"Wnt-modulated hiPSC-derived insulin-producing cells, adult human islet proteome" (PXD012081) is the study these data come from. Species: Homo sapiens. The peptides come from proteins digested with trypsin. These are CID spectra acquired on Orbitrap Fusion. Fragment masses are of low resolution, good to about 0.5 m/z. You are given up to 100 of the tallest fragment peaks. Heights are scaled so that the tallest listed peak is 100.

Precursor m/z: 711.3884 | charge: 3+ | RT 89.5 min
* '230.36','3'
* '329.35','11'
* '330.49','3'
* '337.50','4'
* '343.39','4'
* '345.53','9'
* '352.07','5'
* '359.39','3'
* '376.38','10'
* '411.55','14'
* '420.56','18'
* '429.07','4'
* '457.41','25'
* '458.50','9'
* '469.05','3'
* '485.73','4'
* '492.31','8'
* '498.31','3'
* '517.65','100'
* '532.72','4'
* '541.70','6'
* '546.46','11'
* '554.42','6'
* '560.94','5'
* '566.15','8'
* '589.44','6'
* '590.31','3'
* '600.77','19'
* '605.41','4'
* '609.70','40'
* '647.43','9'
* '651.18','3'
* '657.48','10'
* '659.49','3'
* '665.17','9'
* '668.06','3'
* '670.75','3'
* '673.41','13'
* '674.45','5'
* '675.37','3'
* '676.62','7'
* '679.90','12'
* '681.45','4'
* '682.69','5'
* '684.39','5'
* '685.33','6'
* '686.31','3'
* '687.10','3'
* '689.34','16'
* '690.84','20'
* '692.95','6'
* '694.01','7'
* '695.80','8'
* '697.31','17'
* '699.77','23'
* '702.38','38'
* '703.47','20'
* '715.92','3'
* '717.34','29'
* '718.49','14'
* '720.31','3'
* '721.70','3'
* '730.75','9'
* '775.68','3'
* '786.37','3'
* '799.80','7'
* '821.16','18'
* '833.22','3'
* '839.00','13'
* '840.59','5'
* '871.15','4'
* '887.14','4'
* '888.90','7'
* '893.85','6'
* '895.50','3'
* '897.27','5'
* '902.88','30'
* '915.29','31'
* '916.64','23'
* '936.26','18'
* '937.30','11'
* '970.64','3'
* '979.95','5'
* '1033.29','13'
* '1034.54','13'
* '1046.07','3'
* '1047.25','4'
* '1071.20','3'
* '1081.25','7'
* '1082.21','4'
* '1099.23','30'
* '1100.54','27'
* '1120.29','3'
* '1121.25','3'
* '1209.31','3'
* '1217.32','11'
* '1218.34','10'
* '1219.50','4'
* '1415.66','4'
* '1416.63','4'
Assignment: (tmt)-LNPYPTPSPPHPLYPGR [99%]
Modifications: a TMT 6/10/11-plex tag on the N-terminus | Molecular formula: C98[13C]4H151N24[15N]O25 | Monoisotopic mass: 2131.1417 Da | Explained intensity: 44% | Cleavages seen: 8 of 16
Fragment ions:
702.38 y6+
936.26 y8+
1033.29 y9+
517.65 y9++
1120.29 y10+
1217.32 y11+
609.70 y11++
1415.66 y13+
717.34 b4+
915.29 b6+
1099.23 b8+
647.43 b10++
715.92 b11++
902.88 b14++
897.27 b6-H2O+
429.07 a2+
821.16 y7-H2O+ or b13++
703.47 y6+ M+1
718.49 b4+ M+1
937.30 y8+ M+1
1218.34 y11+ M+1
1416.63 y13+ M+1